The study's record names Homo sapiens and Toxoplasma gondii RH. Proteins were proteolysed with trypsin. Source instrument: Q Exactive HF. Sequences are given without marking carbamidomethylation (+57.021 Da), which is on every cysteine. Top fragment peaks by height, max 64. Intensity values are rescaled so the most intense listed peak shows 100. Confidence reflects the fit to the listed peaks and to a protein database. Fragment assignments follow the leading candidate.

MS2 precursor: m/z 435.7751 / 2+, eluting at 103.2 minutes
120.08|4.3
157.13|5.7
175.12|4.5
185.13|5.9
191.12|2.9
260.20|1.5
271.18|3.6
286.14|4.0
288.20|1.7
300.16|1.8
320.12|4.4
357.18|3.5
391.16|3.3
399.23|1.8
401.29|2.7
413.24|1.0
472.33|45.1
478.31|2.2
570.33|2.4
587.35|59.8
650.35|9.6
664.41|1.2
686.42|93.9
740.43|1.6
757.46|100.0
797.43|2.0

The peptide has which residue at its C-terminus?
That is arginine (R).

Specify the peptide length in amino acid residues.
It contains 8 residues.

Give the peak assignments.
{"175.12": "y1 +R", "288.20": "y2 +L", "401.29": "y3 +I", "472.33": "y4 +A", "587.35": "y5 +D", "686.42": "y6 +V", "757.46": "y7 +A", "185.13": "b2 +IA", "399.23": "b4 +VD", "271.18": "y2-NH3", "570.33": "y5-NH3", "740.43": "y7-NH3", "157.13": "a2", "286.14": "int AVD", "300.16": "int DAI", "357.18": "int AVDA", "413.24": "int DAIL"}

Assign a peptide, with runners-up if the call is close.
1. IAVDAILR (confidence 0.99)